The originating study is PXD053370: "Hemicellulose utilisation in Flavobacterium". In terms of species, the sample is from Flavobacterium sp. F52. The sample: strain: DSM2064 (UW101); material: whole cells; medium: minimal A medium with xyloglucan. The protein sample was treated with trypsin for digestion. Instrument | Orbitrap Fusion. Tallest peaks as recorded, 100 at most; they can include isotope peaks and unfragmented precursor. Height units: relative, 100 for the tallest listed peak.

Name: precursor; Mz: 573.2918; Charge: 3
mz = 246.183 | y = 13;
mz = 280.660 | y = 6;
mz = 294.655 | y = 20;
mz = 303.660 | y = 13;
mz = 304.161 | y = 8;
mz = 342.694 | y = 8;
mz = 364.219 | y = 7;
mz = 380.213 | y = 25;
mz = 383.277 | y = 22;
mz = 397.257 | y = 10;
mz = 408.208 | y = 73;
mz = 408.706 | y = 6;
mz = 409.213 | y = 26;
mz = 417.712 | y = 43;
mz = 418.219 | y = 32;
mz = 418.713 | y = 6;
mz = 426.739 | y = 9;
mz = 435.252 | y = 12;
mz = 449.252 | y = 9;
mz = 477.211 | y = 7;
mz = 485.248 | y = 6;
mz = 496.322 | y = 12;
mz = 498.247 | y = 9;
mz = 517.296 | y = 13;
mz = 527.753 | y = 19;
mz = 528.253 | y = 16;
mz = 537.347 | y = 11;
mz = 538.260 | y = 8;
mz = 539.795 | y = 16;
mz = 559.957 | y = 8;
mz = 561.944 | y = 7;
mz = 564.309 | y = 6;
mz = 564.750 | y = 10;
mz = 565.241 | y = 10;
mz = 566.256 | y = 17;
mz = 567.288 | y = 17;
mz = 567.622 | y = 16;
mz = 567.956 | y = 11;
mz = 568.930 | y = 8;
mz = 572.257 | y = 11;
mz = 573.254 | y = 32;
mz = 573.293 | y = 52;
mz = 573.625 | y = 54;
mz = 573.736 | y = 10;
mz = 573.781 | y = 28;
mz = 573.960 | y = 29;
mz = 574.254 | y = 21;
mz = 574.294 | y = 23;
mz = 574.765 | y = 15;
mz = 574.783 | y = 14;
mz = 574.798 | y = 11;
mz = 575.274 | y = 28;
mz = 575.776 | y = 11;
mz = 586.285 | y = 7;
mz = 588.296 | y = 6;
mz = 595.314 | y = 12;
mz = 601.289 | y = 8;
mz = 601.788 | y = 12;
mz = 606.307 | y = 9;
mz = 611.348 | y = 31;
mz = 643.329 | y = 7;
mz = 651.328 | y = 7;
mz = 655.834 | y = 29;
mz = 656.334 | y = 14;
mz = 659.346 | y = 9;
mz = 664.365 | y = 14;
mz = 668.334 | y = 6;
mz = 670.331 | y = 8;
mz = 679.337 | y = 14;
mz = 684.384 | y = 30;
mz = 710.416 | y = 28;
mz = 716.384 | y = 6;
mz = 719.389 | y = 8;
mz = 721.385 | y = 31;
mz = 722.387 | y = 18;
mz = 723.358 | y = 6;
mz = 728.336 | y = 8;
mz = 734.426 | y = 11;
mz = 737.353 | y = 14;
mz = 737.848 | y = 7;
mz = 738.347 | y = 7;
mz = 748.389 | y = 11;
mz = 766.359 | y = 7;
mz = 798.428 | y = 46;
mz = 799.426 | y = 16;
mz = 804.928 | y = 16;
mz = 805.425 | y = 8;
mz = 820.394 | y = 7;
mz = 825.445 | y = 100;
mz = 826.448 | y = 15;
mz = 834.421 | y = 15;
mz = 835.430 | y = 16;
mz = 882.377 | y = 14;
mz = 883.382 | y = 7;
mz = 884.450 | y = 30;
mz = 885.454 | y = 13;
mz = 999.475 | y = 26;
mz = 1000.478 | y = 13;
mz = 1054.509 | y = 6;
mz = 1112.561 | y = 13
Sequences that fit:
1) RNHPTIDYGFVGDVK: 99%
Chemical formula: C77H116N22O23
Mass error: -2.8 ppm
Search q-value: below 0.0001
Stretches of unproven order: R1-H3, P4-T5, V11-G12, V14-K15
Identified fragments: 408.208 b3, 573.625 precursor³⁺+i, 573.293 precursor³⁺, 417.712 b7²⁺, 721.385 y7, 884.450 y8, 573.960 precursor³⁺+2i, 655.834 y12²⁺, 999.475 y9, 409.213 b3+i, 380.213 a3, 574.294 precursor³⁺+3i, 294.655 b5-H2O²⁺, 527.753 b9²⁺, 722.387 y7+i, 567.288 precursor-H2O³⁺, 835.430 b7+i, 567.622 precursor-H2O³⁺+i, 528.253 b9²⁺+i, 834.421 b7, 664.365 y6, 679.337 b12²⁺, 656.334 y12²⁺+i, 1112.561 y10, 1000.478 y9+i, 246.183 y2, 517.296 y5, 885.454 y8+i, 303.660 b5²⁺, 567.956 precursor-H2O³⁺+2i, 606.307 b5, 449.252 internal-HPTI, 728.336 b13-NH3²⁺, 719.389 b6, 670.331 b12-H2O²⁺, 601.289 b10²⁺, 304.161 b5²⁺+i, 1054.509 b9, 588.296 b5-H2O